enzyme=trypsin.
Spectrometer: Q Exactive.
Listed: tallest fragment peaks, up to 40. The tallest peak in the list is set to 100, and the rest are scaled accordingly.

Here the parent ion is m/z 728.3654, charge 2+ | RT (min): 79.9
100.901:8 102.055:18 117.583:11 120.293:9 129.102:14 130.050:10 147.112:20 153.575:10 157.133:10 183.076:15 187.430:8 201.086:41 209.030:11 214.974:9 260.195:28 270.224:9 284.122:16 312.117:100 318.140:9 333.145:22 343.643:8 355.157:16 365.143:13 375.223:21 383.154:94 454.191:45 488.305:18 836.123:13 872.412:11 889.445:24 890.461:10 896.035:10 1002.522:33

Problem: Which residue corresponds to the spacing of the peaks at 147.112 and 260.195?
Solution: With a residue mass of 113.084, leucine or isoleucine (L/I) matches the gap of 113.083.

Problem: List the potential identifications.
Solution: [Gln->pyro-Glu]-QAEAALNSAELDLK
Reliability: secure

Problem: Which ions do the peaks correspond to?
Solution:
ion	m/z
Imm-E	102.055
y1-H2O	129.102
y1	147.112
b2	183.076
int. AE	201.086
y2	260.195
a3	284.122
b3	312.117
a4	355.157
b4-H2O	365.143
y3	375.223
b4	383.154
b5	454.191
y4	488.305

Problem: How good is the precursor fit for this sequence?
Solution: Referenced to the computed m/z of 728.3699, the error is -6.2 ppm.

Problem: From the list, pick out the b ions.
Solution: b2, b3, b4 and b5.